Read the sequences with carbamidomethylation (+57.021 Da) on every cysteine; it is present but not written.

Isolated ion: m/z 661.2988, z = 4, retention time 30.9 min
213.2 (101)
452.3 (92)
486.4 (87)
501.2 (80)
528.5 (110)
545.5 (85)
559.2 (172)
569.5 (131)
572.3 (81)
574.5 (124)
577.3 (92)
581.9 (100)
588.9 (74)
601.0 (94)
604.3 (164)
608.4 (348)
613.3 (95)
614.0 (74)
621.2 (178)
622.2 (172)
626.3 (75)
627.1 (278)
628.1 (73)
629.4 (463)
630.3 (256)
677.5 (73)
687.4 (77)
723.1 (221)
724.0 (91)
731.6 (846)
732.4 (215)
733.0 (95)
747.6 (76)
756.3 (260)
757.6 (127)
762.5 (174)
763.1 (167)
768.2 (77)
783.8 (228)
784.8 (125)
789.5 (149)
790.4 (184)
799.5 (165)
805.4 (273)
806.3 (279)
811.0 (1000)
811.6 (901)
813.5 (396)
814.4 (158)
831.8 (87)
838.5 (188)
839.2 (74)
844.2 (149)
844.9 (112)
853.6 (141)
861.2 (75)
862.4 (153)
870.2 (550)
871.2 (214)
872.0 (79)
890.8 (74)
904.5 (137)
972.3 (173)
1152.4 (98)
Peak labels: 213.2 [b2+]; 452.3 [b4-H2O+]; 613.3 [y5-NH3+ or y10-H2O++]; 629.4 [y14+++]; 731.6 [y11++]; 757.6 [b7+]; 768.2 [y18+++]; 811.0 [y19+++]; 870.2 [y13++]; 904.5 [b8+]; 972.3 [y15++]
Potential peptides:
#1 IVKETEGM[Oxidation]NYW[Dioxidation]QGWKNHCEGK 40%
#2 IVKETEGM[Oxidation]NYWQGW[Dioxidation]KNHCEGK 40%
#3 another sequence or form 20%
Localization is not certain.
Measured neutral mass: 2641.166 Da

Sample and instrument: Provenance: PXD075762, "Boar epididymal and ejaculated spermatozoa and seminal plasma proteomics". The biological material was derived from Sus scrofa domesticus. enzyme=trypsin. Recorded with CID fragmentation (instrument: LTQ Orbitrap Velos). MS2 resolution: low (0.5 m/z tolerance).